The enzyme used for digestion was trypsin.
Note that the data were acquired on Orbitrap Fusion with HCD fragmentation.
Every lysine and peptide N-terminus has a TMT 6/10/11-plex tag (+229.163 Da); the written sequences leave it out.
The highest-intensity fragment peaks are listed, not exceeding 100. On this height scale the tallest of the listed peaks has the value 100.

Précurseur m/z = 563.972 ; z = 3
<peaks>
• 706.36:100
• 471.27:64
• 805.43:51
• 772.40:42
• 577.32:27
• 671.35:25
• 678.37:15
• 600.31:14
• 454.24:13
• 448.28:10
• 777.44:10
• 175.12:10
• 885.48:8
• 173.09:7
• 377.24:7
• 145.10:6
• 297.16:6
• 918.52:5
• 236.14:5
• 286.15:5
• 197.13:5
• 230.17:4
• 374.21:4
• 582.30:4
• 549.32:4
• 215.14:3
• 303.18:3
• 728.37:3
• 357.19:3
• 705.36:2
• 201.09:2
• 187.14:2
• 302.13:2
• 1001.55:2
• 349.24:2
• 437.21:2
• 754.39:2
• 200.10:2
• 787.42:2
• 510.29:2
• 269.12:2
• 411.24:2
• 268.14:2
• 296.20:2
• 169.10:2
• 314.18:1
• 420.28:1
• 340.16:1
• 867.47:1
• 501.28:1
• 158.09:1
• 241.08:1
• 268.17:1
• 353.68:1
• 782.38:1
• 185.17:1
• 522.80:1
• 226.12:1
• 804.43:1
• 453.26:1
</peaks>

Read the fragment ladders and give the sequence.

With a charge of 3+, the precursor at m/z 563.972 amounts to 1688.894 Da as a neutral molecule.

With water plus a proton (19.018) as the starting point, the y ladder from the C-terminus reads:
y1 175.12: +156.10 = R
y2 303.18: +128.06 = Q
y3 374.21: +71.03 = A
y4 471.27: +97.06 = P
y5 600.31: +129.04 = E
y6 671.35: +71.04 = A
y7 772.40: +101.05 = T
y8 885.48: +113.08 = L/I
Subtracting the last y ion from MH+: 804.42 = an unassigned stretch

Start at 1.007 (a proton) and follow the b series from the N-terminus:
b1 377.24: +376.23 = F with the terminal +229.16
b2 448.28: +71.04 = A
b3 577.32: +129.04 = E
b4 706.36: +129.04 = E
b5 805.43: +99.07 = V
b6 918.52: +113.09 = L/I

The peptide assignment is FAEEVITAEPAQR, for which the calculated mass is 1688.894 Da. The masses do not tell L from I, so that choice is not read from the ladders.

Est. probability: 99%
Ions assigned:
175.12 y1
303.18 y2
374.21 y3
471.27 y4
236.14 y4^2
600.31 y5
671.35 y6
772.40 y7
885.48 y8
377.24 b1
448.28 b2
577.32 b3
706.36 b4
805.43 b5
918.52 b6
158.09 y1-NH3
286.15 y2-NH3
357.19 y3-NH3
453.26 y4-H2O
454.24 y4-NH3
582.30 y5-H2O
754.39 y7-H2O
867.47 y8-H2O
787.42 b5-H2O
1001.55 b7-H2O
349.24 a1
420.28 a2
549.32 a3
678.37 a4
777.44 a5
145.10 int. TA-CO
169.10 int. PA
173.09 int. TA
187.14 int. IT-CO
197.13 int. IT-H2O
200.10 int. AQ
201.09 int. AE
215.14 int. IT
297.16 int. PAQ
302.13 int. TAE
230.17 intact tag